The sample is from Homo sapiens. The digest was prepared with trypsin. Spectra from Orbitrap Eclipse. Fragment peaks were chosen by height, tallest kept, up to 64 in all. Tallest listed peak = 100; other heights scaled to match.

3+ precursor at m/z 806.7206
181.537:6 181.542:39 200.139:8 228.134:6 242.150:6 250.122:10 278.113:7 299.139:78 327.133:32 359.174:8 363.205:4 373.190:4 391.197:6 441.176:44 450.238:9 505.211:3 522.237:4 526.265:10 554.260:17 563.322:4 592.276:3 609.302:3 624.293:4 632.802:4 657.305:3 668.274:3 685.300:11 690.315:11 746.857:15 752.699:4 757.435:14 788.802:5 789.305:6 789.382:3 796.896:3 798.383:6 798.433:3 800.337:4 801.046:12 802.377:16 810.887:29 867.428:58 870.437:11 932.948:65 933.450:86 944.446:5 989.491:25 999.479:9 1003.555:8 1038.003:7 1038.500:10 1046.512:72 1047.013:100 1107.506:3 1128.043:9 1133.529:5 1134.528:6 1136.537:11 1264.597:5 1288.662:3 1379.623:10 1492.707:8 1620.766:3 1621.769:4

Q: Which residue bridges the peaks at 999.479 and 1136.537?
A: Subtraction gives 137.058, which matches the residue mass of histidine (H) (137.059).

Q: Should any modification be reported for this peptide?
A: No, none to report.

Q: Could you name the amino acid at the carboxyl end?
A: Lysine, symbol K.

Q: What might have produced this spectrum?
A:
1. YYNLMIQLDQHEGSYLSICK | high, 99%

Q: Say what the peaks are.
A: 200.139: int NL-28; 228.134: int NL; 242.150: int IQ; 250.122: y2; 278.113: int YN; 299.139: a2; 327.133: b2; 359.174: int NLM; 363.205: y3; 373.190: int MIQ; 391.197: int YNL; 441.176: b3; 450.238: y4; 522.237: int YNLM; 526.265: a4; 554.260: b4; 563.322: y5; 624.293: y11-17^2+; 632.802: y11^2+; 657.305: a5; 668.274: b5-17; 685.300: b5; 690.315: y12^2+; 746.857: y13^2+; 798.383: b6; 801.046: precursor-17^3+; 802.377: y14-17^2+; 810.887: y14^2+; 867.428: y15^2+; 870.437: y8; 932.948: y16^2+; 933.450: y16^2+ iso1; 989.491: y17^2+; 999.479: y9; 1038.003: y18-17^2+; 1038.500: y18-17^2+ iso1; 1046.512: y18^2+; 1047.013: y18^2+ iso1; 1128.043: y19^2+; 1136.537: y10; 1264.597: y11; 1379.623: y12; 1492.707: y13; 1620.766: y14; 1621.769: y14 iso1